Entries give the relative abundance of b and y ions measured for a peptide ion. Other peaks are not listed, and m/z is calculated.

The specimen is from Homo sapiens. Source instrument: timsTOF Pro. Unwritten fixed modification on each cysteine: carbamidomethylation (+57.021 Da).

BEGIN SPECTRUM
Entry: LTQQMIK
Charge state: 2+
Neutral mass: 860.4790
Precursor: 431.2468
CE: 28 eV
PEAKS
	260.197;1000 "y(2)"
	748.402;575 "y(6)"
	391.237;473 "y(3)"
	519.296;467 "y(4)"
	647.354;258 "y(5)"
END SPECTRUM

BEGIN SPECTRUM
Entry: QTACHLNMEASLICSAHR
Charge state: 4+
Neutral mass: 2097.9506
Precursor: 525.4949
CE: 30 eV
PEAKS
	630.278;1000 "y(5)"
	743.362;895 "y(6)"
	478.707;807 "b(8)++"
	751.366;684 "y(13)++"
	694.824;620 "y(12)++"
	943.478;591 "y(8)"
	372.185;579 "y(6)++"
	711.324;579 "b(6)"
	383.215;573 "y(3)"
	825.367;562 "b(7)"
	856.446;532 "y(7)"
	312.178;509 "y(2)"
	470.247;456 "y(4)"
	598.240;357 "b(5)"
	543.229;152 "b(9)++"
	472.243;70 "y(8)++"
	1014.515;53 "y(9)"
END SPECTRUM

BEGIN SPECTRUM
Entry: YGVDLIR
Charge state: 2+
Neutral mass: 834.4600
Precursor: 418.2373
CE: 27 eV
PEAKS
	672.404;1000 "y(6)"
	516.314;337 "y(4)"
	615.382;235 "y(5)"
	401.287;230 "y(3)"
	435.187;149 "b(4)"
	288.203;134 "y(2)"
END SPECTRUM